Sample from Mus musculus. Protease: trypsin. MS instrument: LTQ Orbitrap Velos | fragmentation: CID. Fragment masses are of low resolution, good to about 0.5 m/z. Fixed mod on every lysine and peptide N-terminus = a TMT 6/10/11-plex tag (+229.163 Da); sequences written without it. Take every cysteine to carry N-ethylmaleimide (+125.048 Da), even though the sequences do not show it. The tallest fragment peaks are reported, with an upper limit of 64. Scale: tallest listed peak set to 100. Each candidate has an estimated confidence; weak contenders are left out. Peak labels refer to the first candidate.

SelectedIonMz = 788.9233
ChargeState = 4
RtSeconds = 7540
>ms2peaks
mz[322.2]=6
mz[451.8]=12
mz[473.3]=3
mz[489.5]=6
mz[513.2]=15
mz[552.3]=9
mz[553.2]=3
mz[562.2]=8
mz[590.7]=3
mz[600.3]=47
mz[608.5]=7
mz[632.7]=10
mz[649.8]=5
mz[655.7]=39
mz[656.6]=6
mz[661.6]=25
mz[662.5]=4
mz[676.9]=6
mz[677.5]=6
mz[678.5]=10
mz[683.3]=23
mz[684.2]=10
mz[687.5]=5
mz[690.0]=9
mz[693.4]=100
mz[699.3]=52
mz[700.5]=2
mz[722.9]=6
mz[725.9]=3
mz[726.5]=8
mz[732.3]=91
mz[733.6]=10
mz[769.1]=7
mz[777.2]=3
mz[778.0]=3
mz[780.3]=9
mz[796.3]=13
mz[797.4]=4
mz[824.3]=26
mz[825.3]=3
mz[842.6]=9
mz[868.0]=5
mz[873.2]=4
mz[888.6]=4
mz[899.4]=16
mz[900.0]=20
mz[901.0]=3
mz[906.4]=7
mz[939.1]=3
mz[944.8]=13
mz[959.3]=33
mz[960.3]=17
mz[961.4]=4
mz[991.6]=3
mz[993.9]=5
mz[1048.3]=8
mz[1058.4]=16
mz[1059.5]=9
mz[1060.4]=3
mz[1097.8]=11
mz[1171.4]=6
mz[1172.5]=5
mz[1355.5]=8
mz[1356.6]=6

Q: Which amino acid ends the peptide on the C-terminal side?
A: R (arginine).

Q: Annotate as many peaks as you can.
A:
mz,ion
322.2,y2
552.3,y4
683.3,y5
796.3,y6
959.3,y7
1058.4,y8
1171.4,y9
1355.5,y11
678.5,y11++
690.0,y17+++
608.5,b7++
676.9,b8++
733.6,b9++
842.6,b11++
899.4,b12++
600.3,b12+++
632.7,b13+++
991.6,b14++
661.6,b14+++
1048.3,b15++
699.3,b15+++
1097.8,b16++
732.3,b16+++
824.3,b18+++
944.8,b21+++
553.2,y4 isotope
684.2,y5 isotope
797.4,y6 isotope
960.3,y7 isotope
1059.5,y8 isotope
1172.5,y9 isotope
1356.6,y11 isotope

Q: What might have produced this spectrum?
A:
1) ADKAELEHIAFNPSLVYLMDDFR (0.99)

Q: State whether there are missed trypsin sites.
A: n = 1; after K3.

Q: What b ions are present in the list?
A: b7, b8, b9, b11, b12, b13, b14, b15, b16, b18 and b21.

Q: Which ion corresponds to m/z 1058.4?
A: m/z 1058.4 is labelled y8, which refers to the last 8 residues (VYLMDDFR), charge 1+.

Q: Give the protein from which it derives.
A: Collagen alpha-3(VI) chain (Col6a3, E9PWQ3), residues 780 to 802.